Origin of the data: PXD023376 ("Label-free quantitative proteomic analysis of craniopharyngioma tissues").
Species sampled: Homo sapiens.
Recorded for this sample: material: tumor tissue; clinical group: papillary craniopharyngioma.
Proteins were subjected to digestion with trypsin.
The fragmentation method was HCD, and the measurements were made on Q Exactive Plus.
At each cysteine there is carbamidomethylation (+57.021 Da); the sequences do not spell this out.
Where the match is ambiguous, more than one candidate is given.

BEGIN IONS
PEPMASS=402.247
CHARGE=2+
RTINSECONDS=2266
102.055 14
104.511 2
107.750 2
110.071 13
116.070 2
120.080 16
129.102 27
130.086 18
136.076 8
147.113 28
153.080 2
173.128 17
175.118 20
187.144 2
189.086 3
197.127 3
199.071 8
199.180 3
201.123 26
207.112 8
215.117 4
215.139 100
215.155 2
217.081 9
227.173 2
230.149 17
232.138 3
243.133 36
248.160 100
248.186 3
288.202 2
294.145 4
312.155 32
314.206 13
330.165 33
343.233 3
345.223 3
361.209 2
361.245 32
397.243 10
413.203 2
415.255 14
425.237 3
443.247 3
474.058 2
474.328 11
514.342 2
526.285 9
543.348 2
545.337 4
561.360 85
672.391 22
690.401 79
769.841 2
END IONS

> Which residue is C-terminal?
K, lysine.

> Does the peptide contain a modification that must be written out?
Modifications to report: none.

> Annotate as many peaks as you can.
ion	m/z
imm E	102.055
y1-H2O	129.102
y1-NH3	130.086
y1	147.113
internal SL-CO	173.128
internal ES-CO	189.086
internal ES-H2O	199.071
internal LI-CO	199.180
internal SL	201.123
a2	215.139
internal ES	217.081
internal LI	227.173
y2-H2O	230.149
b2	243.133
y2	248.160
b3-H2O	312.155
internal SLI	314.206
b3	330.165
y3-H2O	343.233
y3	361.245
a4	415.255
b4-H2O	425.237
b4	443.247
y4	474.328
y5-H2O	543.348
y5	561.360
y6-H2O	672.391
y6	690.401

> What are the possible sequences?
IESLITK (near certain, 99%)